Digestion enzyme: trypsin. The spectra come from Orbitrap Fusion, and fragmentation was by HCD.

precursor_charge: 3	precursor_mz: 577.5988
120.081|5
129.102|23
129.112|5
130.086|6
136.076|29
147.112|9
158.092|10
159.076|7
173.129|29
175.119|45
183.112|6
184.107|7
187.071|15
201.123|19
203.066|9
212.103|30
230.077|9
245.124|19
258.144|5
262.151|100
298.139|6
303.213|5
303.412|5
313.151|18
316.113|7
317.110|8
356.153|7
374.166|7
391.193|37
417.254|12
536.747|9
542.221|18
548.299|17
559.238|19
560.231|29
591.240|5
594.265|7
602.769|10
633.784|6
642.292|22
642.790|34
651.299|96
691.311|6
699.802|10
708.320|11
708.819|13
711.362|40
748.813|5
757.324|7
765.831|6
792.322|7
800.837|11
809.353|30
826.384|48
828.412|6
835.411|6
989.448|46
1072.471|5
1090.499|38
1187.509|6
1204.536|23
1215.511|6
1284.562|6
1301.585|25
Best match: ISDNPNTYDYMNKR 99%
Modified residues: none
Formula: C73H111N21O26S
Theoretical neutral mass: 1729.7730 Da
Matched intensity: 68%
Precursor neutral mass: 1729.775 Da
Order taken from the database: none
Annotated peaks:
imm R: 129.11
imm Y: 136.08
y1-NH3: 158.09
a2: 173.13
y1: 175.12
b2-H2O: 183.11
internal NP-CO: 184.11
b2: 201.12
internal SD: 203.07
internal NP: 212.10
internal DN: 230.08
b3-H2O: 298.14
y2: 303.21
internal PNT: 313.15
internal SDN: 317.11
y3: 417.25
y8-H2O++: 536.75
y4: 548.30
internal PNTYD: 591.24
y9-NH3++: 594.27
y9++: 602.77
y10-H2O++: 642.29
y10-NH3++: 642.79
y10++: 651.30
y11-NH3++: 699.80
y11++: 708.32
y11++ 13C: 708.82
y5: 711.36
y12-NH3++: 757.32
y12++: 765.83
y13-NH3++: 800.84
y13++: 809.35
y6: 826.38
y7: 989.45
y8-H2O: 1072.47
y8: 1090.50
y9-NH3: 1187.51
y9: 1204.54
y10-NH3: 1284.56
y10: 1301.59